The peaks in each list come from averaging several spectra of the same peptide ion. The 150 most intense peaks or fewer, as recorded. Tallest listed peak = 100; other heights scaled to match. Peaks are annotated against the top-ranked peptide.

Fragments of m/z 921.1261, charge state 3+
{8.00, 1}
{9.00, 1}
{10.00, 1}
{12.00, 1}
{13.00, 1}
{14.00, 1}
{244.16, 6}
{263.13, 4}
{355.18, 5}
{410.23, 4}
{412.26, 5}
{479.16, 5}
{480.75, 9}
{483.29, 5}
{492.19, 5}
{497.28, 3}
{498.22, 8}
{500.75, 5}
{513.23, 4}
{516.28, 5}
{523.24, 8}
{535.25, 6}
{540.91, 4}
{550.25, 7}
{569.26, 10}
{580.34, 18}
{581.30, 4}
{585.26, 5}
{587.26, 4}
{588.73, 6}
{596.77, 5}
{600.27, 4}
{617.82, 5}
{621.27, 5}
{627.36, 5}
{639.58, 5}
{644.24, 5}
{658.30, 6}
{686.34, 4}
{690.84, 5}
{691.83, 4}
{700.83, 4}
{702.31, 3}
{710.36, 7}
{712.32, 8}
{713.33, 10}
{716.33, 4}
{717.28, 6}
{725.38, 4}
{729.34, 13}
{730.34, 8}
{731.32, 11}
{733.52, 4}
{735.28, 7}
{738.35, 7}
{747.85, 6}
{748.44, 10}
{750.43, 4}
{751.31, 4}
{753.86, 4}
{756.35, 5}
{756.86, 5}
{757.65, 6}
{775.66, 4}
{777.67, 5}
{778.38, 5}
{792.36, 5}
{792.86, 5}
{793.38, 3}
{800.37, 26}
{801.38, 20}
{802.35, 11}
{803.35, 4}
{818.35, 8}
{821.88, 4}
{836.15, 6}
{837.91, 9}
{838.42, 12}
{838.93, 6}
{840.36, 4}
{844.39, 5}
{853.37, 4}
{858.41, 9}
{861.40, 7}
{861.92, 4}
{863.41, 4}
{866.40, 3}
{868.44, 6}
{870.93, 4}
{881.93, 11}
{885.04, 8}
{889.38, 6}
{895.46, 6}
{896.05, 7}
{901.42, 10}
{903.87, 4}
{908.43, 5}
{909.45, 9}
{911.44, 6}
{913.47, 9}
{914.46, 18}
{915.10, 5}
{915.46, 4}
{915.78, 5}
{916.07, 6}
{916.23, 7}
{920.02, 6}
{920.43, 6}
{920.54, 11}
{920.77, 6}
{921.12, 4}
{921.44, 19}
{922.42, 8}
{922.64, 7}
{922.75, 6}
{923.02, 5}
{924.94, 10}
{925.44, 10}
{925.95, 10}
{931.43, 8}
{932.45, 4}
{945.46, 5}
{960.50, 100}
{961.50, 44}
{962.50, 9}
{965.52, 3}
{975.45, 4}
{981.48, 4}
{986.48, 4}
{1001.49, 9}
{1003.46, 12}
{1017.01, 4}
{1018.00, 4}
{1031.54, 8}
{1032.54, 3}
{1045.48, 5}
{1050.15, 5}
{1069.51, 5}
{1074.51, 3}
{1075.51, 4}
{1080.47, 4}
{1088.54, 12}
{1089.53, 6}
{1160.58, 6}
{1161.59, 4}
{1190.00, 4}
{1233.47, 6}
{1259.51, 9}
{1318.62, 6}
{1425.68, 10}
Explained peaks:
244.16,y2
412.26,y4
480.75,y10 2+
483.29,y5
498.22,b5-H2O
516.28,y11 2+
569.26,b6-H2O
580.34,y6
587.26,b6
658.30,b7
710.36,y15 2+
712.32,b8-NH3
729.34,b8
730.34,b8 isotope
748.44,y8
753.86,y16 2+
800.37,b9
801.38,b9 isotope
837.91,y18 2+
838.42,y18 2+ isotope
838.93,y18 2+ 2nd isotope
895.46,b10-H2O
913.47,b10
915.10,parent-H2O 3+
921.12,parent 3+
924.94,y20 2+
925.44,y20 2+ isotope
925.95,y20 2+ 2nd isotope
960.50,y10
961.50,y10 isotope
962.50,y10 2nd isotope
981.48,y21 2+
1017.01,y22 2+
1031.54,y11
1032.54,y11 isotope
1069.51,b12-H2O
1160.58,y12
1161.59,y12 isotope
1318.62,y14
1425.68,b16-H2O
Sequence: NAQTTAAAALSSPASTSAEAPDPAPAPAPK
ID confidence: 0.99
Modified residues: none; Molecular formula: C117H189N33O44; Monoisotopic mass: 2760.3566 Da; Bonds covered: 17 of 29; Order not shown by the fragments: N1-A6, P13-A14, S17-A18, P21-D22, P23-A24, P27-A28, P29-K30

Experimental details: The origin of the sample is Zea mays. Tandem mass spectra were obtained by CID.